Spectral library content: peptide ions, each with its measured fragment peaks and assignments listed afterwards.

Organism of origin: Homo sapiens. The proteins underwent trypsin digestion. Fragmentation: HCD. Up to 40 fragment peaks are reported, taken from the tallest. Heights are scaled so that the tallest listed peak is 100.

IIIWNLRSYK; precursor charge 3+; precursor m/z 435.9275
129.102 : 10 [y1-H2O]
130.065 : 3
130.086 : 7 [y1-NH3]
132.081 : 7
136.076 : 3 [Y immonium]
141.102 : 32
147.113 : 11 [y1]
159.092 : 25 [W immonium]
187.087 : 5
199.180 : 100 [a2]
227.175 : 24 [b2]
272.176 : 18 [int IW-CO]
300.171 : 11 [int IW]
390.722 : 3 [y6^2]
397.208 : 3 [y3]
475.249 : 12 [y7-NH3^2]
483.761 : 40 [y7^2]
492.613 : 5
535.311 : 11
540.304 : 54 [y8^2]
553.310 : 6 [y4]
573.008 : 4
573.342 : 5
596.846 : 10 [y9^2]
652.339 : 8
666.393 : 14 [y5]
762.430 : 4 [y6-H2O]
763.411 : 10 [y6-NH3]
770.425 : 3
780.436 : 74 [y6]
791.403 : 3
792.420 : 5
820.412 : 4
838.420 : 9
905.499 : 5
933.496 : 6
948.502 : 4 [y7-H2O]
949.493 : 9 [y7-NH3]
951.505 : 5
966.515 : 66 [y7]
How sure: 99%

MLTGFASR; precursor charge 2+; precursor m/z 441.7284
101.071 : 21
104.053 : 49 [M immonium]
110.072 : 30
112.087 : 7 [R-NH3 immonium]
120.081 : 38 [F immonium]
129.102 : 72
130.065 : 7
130.087 : 13
136.076 : 39
143.118 : 11
147.113 : 15
157.097 : 14
158.092 : 10 [y1-NH3]
169.134 : 7
171.149 : 13
172.115 : 40
175.119 : 36 [y1]
197.129 : 6
216.098 : 7
217.137 : 100 [a2]
228.134 : 9
245.129 : 15 [b2]
261.156 : 15
284.172 : 6
306.144 : 8 [int TGF]
311.171 : 6
333.191 : 8 [y3]
361.150 : 7
376.183 : 9
379.159 : 11
394.105 : 8
480.256 : 10 [y4]
524.262 : 6
537.277 : 32 [y5]
594.296 : 6
638.325 : 92 [y6]
648.310 : 8
724.409 : 10
733.398 : 7 [y7-H2O]
751.409 : 20 [y7]
How sure: 99%

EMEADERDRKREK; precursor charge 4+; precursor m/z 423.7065
129.102 : 7 [y1-H2O]
155.081 : 4
167.081 : 100
185.092 : 7
195.076 : 9
215.085 : 14
233.096 : 6 [a2]
243.079 : 8 [b2-H2O]
287.167 : 8
294.682 : 6
324.178 : 5
324.506 : 4
330.180 : 30
358.730 : 8 [y5^2]
366.875 : 9
367.206 : 14
372.879 : 49 [y8^3]
386.200 : 5
392.202 : 19
411.220 : 6 [y9^3]
429.214 : 34
434.900 : 30 [y10^3]
435.220 : 41
460.564 : 5
465.907 : 6
466.238 : 16
471.911 : 42
472.245 : 42
472.907 : 6
477.915 : 70 [y11^3]
478.901 : 9
486.255 : 5
494.767 : 4
521.594 : 10 [y12^3]
521.929 : 11 [y12^3 isotope]
550.303 : 6 [y8-NH3^2]
607.818 : 5 [y9-NH3^2]
643.323 : 5
643.824 : 5
698.271 : 4
How sure: 90%

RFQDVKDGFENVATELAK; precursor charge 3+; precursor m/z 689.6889
101.071 : 9 [Q immonium]
102.055 : 13 [E immonium]
110.071 : 11
120.081 : 46 [F immonium]
129.102 : 100 [y1-H2O]
130.065 : 10
130.086 : 29 [y1-NH3]
136.075 : 21
147.112 : 49 [y1]
159.091 : 10
173.128 : 12
201.123 : 11 [y2-NH3]
218.149 : 30 [y2]
228.133 : 11
331.232 : 14 [y3]
432.233 : 10 [b3]
436.224 : 10 [b7-H2O^2]
445.229 : 17 [b7^2]
533.277 : 20
547.261 : 82 [b4]
561.325 : 17 [y5]
611.795 : 12 [b10^2]
632.360 : 44 [y6]
646.329 : 51 [b5]
663.358 : 15
668.816 : 15 [b11^2]
683.684 : 10 [prec-H2O^3]
684.015 : 19 [prec-NH3^3]
704.349 : 12
718.350 : 11 [b12^2]
731.435 : 16 [y7]
760.899 : 13 [y14^2]
774.430 : 13 [b6]
795.385 : 10 [b14-H2O^2]
845.472 : 27 [y8]
868.915 : 14 [b15^2]
889.450 : 11 [b7]
974.512 : 19 [y9]
1178.611 : 10 [y11]
1293.632 : 11 [y12]
How sure: 99%